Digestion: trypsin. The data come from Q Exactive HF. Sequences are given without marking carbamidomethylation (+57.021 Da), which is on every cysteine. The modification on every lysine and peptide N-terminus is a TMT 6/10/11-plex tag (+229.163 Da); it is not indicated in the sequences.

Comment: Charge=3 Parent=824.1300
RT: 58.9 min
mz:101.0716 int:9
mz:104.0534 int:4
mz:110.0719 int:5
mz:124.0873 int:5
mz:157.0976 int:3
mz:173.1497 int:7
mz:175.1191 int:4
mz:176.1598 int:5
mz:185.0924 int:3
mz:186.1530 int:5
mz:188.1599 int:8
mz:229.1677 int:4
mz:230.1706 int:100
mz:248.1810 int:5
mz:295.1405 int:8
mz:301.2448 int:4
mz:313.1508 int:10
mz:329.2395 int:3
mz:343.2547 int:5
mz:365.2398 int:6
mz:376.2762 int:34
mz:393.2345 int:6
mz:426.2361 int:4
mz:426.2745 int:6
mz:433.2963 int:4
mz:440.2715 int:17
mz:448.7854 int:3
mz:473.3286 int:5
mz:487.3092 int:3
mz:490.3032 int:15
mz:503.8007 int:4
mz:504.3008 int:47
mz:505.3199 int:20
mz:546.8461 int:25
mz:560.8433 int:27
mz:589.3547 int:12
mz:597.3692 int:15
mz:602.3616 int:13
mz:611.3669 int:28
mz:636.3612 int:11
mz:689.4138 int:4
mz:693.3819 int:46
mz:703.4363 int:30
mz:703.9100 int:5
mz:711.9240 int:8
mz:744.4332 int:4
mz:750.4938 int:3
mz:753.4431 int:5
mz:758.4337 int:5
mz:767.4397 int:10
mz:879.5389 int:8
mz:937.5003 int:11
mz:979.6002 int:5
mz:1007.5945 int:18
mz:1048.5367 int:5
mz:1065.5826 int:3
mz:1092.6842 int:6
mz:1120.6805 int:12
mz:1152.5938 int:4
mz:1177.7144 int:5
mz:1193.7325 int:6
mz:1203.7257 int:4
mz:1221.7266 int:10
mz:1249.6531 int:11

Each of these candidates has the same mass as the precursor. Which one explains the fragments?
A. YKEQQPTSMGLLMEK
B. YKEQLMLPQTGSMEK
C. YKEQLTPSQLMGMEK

Best fit: C
Matching the b and y ions to the spectrum gives 9 for A, 11 for B and 18 for C.

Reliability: confident
Assigned peaks: Q immonium at 101.0716 | M immonium at 104.0534 | PS-CO internal at 157.0976 | PS internal at 185.0924 | tag ion at 230.1706 | PSQ-H2O internal at 295.1405 | PSQ internal at 313.1508 | a1 at 365.2398 | y1 at 376.2762 | b1 at 393.2345 | PSQL internal at 426.2361 | b3++ at 440.2715 | y2-H2O at 487.3092 | b4++ at 504.3008 | y2 at 505.3199 | b5++ at 560.8433 | b6-H2O++ at 602.3616 | b6++ at 611.3669 | y3 at 636.3612 | y4 at 693.3819 | b2 at 750.4938 | b9-H2O++ at 758.4337 | b9++ at 767.4397 | b3 at 879.5389 | y6 at 937.5003 | a4 at 979.6002 | b4 at 1007.5945 | y7-NH3 at 1048.5367 | a5 at 1092.6842 | b5 at 1120.6805 | y8 at 1152.5938 | a6 at 1193.7325 | b6-H2O at 1203.7257 | b6 at 1221.7266 | y9 at 1249.6531